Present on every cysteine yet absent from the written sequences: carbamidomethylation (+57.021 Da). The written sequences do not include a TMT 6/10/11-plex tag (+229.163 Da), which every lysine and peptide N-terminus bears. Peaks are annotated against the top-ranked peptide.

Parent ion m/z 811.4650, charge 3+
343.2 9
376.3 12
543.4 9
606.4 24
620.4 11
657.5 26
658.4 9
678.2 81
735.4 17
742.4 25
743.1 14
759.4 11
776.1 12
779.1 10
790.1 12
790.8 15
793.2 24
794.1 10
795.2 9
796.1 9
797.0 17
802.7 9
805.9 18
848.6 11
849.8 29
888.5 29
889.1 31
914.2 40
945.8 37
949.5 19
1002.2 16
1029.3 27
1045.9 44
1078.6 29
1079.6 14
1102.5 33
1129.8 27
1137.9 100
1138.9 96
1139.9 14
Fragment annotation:
y1+ +K 376.3
y3+ +TE 606.4
y4+ +E 735.4
y5+ +L 848.6
y6+ +T 949.5
y7+ +E 1078.6
y9++ +KD 776.1
y11++ +PQ 888.5
y12++ +N 945.8
y13++ +I 1002.2
y14++ +S 1045.9
b1+ +L 343.2
b3+ +SI 543.4
b4+ +N 657.5
b7++ +PQK 620.4
b8++ +D 678.2
b9++ +E 742.4
b10++ +T 793.2
b11++ +L 849.8
b12++ +E 914.2
b14++ +TE 1029.3
b4+ M+1 658.4
y7+ M+1 1079.6
Likeliest peptide: LSINPQKDETLETEK (secure, 99%)
Modified residues: only the fixed ones | Molecular formula: C98[13C]12H185N22[15N]3O35 | Calculated mass: 2431.3779 Da | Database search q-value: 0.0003 | From protein: Alpha-centractin (Actr1a, P85515) | Observed mass: 2431.373 Da | Order taken from the database: P5-Q6, T13-E14

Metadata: Taxonomy: Rattus norvegicus. Sample details: strain: Han Wistar (RjHan:WI); time: 12 weeks on diet; diet: CDAA and CSAA animals mixed in one TMT plex. Protein cleavage by trypsin. MS/MS on Orbitrap Fusion Lumos, fragmentation by CID. The fragment scans are low resolution (about ±0.5 m/z).